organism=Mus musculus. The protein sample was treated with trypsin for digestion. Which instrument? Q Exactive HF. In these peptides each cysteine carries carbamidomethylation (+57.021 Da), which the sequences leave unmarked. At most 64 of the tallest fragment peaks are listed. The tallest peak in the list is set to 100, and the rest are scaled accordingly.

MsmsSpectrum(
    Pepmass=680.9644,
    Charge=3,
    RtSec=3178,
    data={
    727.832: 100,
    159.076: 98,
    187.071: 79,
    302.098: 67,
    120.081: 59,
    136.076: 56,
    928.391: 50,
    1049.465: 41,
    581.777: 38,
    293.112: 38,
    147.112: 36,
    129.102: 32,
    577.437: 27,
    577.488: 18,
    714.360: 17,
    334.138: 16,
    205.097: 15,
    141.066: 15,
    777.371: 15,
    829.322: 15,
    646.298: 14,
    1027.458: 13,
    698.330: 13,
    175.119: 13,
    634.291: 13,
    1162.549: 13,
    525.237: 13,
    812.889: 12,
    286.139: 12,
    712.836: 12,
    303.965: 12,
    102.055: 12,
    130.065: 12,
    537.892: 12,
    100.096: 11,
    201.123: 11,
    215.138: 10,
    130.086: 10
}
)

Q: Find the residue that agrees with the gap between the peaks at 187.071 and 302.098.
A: Observed 115.027, residue mass 115.027, matched to aspartate (D).

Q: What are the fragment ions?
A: 102.055 is Imm-E, 136.076 is Imm-Y, 159.076 is a2, 175.119 is y1, 187.071 is b2, 286.139 is internal DAV, 293.112 is internal YE, 302.098 is b3, 525.237 is y9++, 581.777 is y10++, 634.291 is y5, 646.298 is y11++, 727.832 is y12++, 777.371 is y13++, 812.889 is y14++, 1049.465 is y9, 1162.549 is y10

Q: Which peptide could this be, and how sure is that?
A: DADDAVYELN[Deamidated]GKDLCGER
Probability: 0.95

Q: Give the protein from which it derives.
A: Serine/arginine-rich splicing factor 4 (Srsf4, Q8VE97), residues 47 to 64.

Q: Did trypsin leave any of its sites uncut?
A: Missed cleavages: 1; C-terminal to K12.